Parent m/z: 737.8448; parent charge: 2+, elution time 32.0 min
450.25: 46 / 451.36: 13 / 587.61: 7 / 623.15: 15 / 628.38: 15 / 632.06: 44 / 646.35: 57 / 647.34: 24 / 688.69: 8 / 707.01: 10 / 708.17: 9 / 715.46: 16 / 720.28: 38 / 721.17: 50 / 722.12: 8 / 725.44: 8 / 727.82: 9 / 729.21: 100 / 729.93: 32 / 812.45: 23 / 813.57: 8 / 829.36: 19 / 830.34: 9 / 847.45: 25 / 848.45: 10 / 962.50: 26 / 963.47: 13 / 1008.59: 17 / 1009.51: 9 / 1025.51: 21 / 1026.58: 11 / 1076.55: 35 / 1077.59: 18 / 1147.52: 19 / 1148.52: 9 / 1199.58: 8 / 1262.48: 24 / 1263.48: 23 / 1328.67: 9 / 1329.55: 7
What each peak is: 450.25 y3 +C[Propionamide]EK, 646.35 y5 +PV, 847.45 y7 +NS, 962.50 y8 +D, 1076.55 y9 +N, 1147.52 y10 +A, 1262.48 y11 +D, 632.06 y11^2, 628.38 b6, 829.36 b8 +NS, 1025.51 b10 +PV, 1199.58 b11 +C[Propionamide], 1328.67 b12 +E, 715.46 y6-H2O, 725.44 b7-NH3, 812.45 b8-NH3, 1008.59 b10-NH3, 729.21 precursor-H2O^2, 451.36 y3+i, 647.34 y5+i, 813.57 b8-NH3+i, 830.34 b8+i, 848.45 y7+i, 963.47 y8+i, 1009.51 b10-NH3+i, 1026.58 b10+i, 1077.59 y9+i, 1148.52 y10+i, 1263.48 y11+i, 1329.55 b12+i
Peptide call: VLDANDNSPVC[Propionamide]EK 0.90
PTMs: propionamide on C11; Elemental formula: C60H99N17O24S; Intensity explained: 78%; Bond coverage: 9 of 12; Taxon: Mus musculus; Observed mass: 1473.675 Da; Residues whose order the peaks leave open: V1-L2, N7-S8, P9-V10

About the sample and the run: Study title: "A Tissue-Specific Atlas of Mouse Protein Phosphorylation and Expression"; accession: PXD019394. Taxon: Mus musculus. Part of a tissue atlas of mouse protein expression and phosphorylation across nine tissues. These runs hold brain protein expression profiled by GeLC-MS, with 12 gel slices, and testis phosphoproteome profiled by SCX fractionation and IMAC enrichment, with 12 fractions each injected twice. Experimental condition: run type: fraction series; material: brain; extract: whole proteome, in-gel tryptic digest; fraction: 1. The proteins had been digested by trypsin. The spectra come from LTQ Orbitrap, and fragmentation was by CID. The fragment scans are low resolution (about ±0.5 m/z).